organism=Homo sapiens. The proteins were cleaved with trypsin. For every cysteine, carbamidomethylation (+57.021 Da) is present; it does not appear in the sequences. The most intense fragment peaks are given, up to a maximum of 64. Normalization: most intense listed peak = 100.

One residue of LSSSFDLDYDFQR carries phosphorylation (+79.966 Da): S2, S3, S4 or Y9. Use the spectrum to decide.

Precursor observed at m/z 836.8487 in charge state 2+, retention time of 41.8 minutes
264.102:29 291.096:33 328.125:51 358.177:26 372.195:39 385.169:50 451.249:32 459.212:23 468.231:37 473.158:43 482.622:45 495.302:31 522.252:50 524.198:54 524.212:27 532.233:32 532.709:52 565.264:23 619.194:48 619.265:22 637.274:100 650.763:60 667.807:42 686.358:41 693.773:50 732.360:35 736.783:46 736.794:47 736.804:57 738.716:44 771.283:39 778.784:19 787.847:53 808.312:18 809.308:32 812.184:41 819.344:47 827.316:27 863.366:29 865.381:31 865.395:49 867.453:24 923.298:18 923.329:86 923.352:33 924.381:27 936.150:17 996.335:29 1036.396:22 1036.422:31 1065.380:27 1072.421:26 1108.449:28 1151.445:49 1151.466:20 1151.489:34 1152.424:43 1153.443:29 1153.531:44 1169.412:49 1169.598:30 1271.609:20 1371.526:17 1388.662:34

The modification sits at Y9, so the peptide is LSSSFDLDY[+79.9663]DFQR. With the modification on Y9 there is a fit to b5 at 522.252, b6 at 637.274 and y6 at 923.329; with it on S4 there is not. A modification at Y9 accounts for b5 at 522.252, b6 at 637.274 and y6 at 923.329, whereas one at S3 does not. For b5 at 522.252, b6 at 637.274 and y6 at 923.329, Y9 gives a match and placement on S2 gives none.

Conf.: 99%
Assigned peaks:
565.264	y4
808.312	y5
923.329	y6
1036.422	y7
1151.445	y8
736.794	y11²⁺
522.252	b5
637.274	b6
865.395	b8
619.265	b6-H2O
732.360	b7-H2O
787.847	prec-H3PO4²⁺